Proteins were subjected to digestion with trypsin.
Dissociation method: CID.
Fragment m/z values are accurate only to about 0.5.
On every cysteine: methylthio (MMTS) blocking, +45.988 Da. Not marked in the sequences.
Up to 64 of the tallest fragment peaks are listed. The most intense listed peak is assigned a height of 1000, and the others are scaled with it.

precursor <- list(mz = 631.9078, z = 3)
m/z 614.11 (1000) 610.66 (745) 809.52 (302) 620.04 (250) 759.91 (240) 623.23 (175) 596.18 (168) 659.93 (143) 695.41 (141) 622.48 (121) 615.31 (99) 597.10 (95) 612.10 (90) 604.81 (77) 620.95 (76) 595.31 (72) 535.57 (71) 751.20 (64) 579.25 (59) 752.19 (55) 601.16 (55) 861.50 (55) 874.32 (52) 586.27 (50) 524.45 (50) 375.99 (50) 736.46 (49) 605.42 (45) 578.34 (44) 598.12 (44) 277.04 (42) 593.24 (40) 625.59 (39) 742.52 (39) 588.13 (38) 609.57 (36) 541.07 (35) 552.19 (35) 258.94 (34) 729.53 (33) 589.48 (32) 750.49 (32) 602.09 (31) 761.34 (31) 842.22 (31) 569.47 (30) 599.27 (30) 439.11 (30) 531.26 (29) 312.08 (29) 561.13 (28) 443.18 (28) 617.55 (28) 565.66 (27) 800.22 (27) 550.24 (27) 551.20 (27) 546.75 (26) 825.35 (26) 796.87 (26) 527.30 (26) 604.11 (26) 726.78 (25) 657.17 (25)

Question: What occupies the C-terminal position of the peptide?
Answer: Lysine, symbol K.

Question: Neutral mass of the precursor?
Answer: Result 1892.702 Da; calc: (m/z − 1.00728) × 3.

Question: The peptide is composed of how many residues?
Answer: 15 residues.

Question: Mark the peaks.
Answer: y3+ = 443.18, y9++ = 610.66, y10++ = 659.93, y11++ = 695.41, y12++ = 759.91, y13++ = 809.52, b2+ = 277.04

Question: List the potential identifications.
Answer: M(ox)EVEAVCNNDFHFCK (prob. 99%)

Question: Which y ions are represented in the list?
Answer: y3, y9, y10, y11, y12 and y13.